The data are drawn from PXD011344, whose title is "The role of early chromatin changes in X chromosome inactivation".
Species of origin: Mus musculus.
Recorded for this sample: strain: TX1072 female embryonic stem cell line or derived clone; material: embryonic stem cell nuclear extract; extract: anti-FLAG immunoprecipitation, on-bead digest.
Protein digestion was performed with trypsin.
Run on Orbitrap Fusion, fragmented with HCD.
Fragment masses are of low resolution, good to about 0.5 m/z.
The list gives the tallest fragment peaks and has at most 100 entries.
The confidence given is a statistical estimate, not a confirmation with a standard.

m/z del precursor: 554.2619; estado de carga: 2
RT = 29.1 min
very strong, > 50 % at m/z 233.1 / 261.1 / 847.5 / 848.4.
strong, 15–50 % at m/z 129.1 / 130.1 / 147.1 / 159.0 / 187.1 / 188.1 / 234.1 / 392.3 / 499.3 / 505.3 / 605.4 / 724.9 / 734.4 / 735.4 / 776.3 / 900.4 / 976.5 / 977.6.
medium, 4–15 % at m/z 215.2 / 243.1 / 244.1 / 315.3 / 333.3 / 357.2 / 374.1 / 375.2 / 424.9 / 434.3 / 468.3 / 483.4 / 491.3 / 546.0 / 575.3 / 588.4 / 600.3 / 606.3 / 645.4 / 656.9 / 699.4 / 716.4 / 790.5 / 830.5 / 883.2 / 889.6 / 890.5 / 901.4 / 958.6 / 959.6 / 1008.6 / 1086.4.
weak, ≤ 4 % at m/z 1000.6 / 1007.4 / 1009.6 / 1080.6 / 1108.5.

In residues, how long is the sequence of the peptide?
The peptide has 9 residues.

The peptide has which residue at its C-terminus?
K (lysine).

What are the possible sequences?
MELENVNMK
Confidence: near certain

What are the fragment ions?
y1-H2O at 129.1; y1 at 147.1; a2 at 233.1; b2-H2O at 243.1; b2 at 261.1; b3-NH3 at 357.2; b3 at 374.1; y3 at 392.3; y4 at 491.3; y5-NH3 at 588.4; b5-NH3 at 600.3; y5 at 605.4; y5 isotope at 606.3; b6-NH3 at 699.4; b6 at 716.4; y6 at 734.4; y6 isotope at 735.4; y7 at 847.5; y7 isotope at 848.4; y8-H2O at 958.6; y8 at 976.5; y8 isotope at 977.6

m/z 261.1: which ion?
The peak at m/z 261.1 comes from b2, that is, the first 2 residues (ME), charge 1+.

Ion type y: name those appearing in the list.
y1, y3, y4, y5, y6, y7 and y8.